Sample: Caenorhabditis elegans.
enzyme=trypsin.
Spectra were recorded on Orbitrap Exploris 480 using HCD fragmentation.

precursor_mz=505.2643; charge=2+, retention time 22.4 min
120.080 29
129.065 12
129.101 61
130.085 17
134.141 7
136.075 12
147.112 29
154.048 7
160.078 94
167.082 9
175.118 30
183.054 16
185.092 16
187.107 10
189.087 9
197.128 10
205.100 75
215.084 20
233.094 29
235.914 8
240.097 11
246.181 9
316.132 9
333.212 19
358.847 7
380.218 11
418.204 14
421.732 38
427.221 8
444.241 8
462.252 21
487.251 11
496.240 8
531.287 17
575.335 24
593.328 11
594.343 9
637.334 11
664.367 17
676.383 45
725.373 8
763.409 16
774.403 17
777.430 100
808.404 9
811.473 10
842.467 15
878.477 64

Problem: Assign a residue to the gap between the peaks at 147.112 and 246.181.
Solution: The spacing comes out at 99.069. That corresponds to valine (V), residue mass 99.068.

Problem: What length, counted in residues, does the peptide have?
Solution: 9 amino acid residues.

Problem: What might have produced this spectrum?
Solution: MTTTLESVK [99%]

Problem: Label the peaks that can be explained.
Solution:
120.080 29 none
129.065 12 none
129.101 61 y1-H2O+
130.085 17 y1-NH3+
134.141 7 none
136.075 12 none
147.112 29 y1+
154.048 7 none
160.078 94 none
167.082 9 none
175.118 30 none
183.054 16 none
185.092 16 none
187.107 10 int(SV)
189.087 9 none
197.128 10 none
205.100 75 a2+
215.084 20 b2-H2O+
233.094 29 b2+
235.914 8 none
240.097 11 none
246.181 9 y2+
316.132 9 b3-H2O+
333.212 19 y3+
358.847 7 none
380.218 11 none
418.204 14 none
421.732 38 none
427.221 8 none
444.241 8 y4-H2O+
462.252 21 y4+
487.251 11 none
496.240 8 none
531.287 17 none
575.335 24 y5+
593.328 11 none
594.343 9 none
637.334 11 none
664.367 17 none
676.383 45 y6+
725.373 8 none
763.409 16 none
774.403 17 none
777.430 100 y7+
808.404 9 none
811.473 10 none
842.467 15 none
878.477 64 y8+

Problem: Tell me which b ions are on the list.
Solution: b2.

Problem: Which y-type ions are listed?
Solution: y1, y2, y3, y4, y5, y6, y7 and y8.

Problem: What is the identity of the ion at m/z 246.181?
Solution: You are looking at y2+ at m/z 246.181, which corresponds to the last 2 residues (VK), charge 1+.